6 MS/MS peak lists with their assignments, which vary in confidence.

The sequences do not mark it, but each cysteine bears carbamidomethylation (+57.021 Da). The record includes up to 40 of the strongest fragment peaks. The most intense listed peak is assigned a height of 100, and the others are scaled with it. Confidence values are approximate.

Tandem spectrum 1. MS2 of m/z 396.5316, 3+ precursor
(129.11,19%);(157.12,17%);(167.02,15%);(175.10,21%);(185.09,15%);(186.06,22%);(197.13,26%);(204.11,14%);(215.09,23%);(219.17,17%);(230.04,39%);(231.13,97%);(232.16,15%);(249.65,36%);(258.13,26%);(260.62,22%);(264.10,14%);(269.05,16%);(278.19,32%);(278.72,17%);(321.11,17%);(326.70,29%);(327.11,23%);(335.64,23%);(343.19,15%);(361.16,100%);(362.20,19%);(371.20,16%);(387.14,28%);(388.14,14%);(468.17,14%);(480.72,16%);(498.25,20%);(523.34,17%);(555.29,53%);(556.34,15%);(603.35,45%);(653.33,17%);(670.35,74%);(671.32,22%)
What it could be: unknown

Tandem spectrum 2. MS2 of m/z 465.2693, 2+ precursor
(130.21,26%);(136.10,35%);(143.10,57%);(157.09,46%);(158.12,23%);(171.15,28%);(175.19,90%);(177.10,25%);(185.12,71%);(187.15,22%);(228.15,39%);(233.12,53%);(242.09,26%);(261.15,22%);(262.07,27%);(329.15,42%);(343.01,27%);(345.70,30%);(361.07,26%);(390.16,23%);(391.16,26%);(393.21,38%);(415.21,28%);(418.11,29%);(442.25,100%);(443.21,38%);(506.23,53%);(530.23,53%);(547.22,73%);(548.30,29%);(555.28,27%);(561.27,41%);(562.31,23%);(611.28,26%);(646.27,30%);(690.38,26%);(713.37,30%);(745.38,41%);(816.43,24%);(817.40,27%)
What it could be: {"LAALGLEDK": "85%", "something unlisted": "15%"}
Modified residues: none
Calculated monoisotopic mass: 928.5229 Da
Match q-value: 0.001
Peak assignments: a2 at 157.09, b2 at 185.12, a3 at 228.15, y2 at 262.07, y3 at 391.16, y5 at 561.27, y7 at 745.38, y8 at 816.43

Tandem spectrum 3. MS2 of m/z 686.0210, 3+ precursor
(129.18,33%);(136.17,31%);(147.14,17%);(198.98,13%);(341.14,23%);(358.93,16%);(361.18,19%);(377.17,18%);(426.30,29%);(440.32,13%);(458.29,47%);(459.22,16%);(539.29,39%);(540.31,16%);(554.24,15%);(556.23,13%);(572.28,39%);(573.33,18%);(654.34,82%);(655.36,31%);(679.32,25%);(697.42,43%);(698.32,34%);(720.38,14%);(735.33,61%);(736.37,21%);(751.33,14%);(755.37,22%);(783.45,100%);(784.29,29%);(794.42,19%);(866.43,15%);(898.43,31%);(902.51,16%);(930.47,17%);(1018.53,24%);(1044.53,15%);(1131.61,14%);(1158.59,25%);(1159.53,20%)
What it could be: unidentified

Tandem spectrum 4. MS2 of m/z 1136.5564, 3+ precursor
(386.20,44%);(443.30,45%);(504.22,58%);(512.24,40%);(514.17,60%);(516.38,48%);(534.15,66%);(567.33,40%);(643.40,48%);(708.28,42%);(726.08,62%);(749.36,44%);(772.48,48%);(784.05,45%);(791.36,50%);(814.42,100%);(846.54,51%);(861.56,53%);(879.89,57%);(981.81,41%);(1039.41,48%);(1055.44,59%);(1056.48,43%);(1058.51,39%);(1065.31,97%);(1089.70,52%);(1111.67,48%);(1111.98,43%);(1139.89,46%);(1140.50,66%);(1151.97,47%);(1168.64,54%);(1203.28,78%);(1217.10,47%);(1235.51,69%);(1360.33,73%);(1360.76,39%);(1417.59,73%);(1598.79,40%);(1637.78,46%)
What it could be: unidentified

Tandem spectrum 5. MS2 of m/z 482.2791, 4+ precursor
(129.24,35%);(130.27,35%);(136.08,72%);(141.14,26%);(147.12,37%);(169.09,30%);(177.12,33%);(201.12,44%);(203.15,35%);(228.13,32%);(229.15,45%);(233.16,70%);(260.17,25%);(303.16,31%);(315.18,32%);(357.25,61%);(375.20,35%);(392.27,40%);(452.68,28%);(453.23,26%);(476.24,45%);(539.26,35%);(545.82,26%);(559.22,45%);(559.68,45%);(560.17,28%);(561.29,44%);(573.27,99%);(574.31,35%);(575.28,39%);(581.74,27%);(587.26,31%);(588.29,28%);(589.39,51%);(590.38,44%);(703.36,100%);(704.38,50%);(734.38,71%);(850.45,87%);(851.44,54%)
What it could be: unidentified

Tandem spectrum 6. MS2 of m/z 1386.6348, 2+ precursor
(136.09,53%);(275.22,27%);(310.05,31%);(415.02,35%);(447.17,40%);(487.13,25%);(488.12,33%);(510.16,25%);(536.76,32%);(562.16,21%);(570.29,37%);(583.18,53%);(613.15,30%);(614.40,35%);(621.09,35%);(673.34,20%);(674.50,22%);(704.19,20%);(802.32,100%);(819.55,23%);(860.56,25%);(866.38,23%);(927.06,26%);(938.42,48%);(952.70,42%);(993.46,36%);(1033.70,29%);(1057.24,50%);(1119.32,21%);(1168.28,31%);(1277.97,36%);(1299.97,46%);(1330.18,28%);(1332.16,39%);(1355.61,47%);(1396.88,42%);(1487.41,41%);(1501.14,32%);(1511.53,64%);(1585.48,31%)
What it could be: unassigned

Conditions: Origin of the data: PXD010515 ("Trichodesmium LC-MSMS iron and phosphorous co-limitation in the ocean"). Taxon: Trichodesmium erythraeum IMS101. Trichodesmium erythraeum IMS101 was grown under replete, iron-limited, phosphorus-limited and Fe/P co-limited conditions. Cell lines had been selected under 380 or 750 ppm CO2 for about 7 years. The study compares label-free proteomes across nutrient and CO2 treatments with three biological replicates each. The peptides result from digestion with trypsin. Which instrument? Orbitrap Fusion. Fragment tolerance: 0.5 m/z.